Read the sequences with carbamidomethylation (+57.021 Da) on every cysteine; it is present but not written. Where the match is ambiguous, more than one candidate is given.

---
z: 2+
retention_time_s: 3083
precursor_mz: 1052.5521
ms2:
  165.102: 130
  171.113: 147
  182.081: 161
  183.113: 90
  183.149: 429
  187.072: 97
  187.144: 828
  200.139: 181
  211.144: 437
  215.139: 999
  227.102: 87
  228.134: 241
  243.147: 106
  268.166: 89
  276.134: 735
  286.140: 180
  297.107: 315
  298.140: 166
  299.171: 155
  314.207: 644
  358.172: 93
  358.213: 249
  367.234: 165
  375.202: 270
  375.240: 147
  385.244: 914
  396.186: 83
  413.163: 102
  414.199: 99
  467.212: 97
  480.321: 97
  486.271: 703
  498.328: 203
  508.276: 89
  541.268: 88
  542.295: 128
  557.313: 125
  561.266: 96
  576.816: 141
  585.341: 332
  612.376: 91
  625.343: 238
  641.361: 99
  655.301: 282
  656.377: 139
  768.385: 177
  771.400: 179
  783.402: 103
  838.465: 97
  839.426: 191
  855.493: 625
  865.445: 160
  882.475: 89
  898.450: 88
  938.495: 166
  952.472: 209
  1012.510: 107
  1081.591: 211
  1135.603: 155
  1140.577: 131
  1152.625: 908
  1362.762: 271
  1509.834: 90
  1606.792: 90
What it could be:
1) TIVAINKDPEAPIFQVADY 0.99
Formula: C97H150N22O30
Calculated mass: 2103.0888 Da
Error: +0.4 ppm
Intensity explained: 82%
Bonds covered: 14 of 18
Cleavage: one end was not made by the enzyme
Matched peaks: 171.113: int. VA, 182.081: y1, 183.149: int. PI-CO, 187.072: int. AD, 187.144: a2, 200.139: int. IN-CO, 211.144: int. PI, 215.139: b2, 227.102: int. PE, 228.134: int. IN, 243.147: int. NK, 276.134: int. FQ, 286.140: int. VAD, 297.107: y2, 298.140: int. PEA, 299.171: int. AIN, 314.207: b3, 358.172: int. NKD, 358.213: int. PIF, 367.234: b4-H2O, 375.202: int. FQV, 385.244: b4, 413.163: int. DPEA, 414.199: int. QVAD, 467.212: y4, 480.321: b5-H2O, 486.271: int. PIFQ, 498.328: b5, 508.276: int. PEAPI, 576.816: b11^2+, 585.341: int. PIFQV, 612.376: b6, 625.343: b12^2+, 656.377: int. PIFQVA, 838.465: b8-NH3, 855.493: b8, 952.472: y8, 1081.591: b10, 1135.603: b11-NH3, 1152.625: b11, 1362.762: b13, 1509.834: b14

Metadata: Conditions of this sample: material: liver. Proteolysis: trypsin. Fragmentation was done with HCD.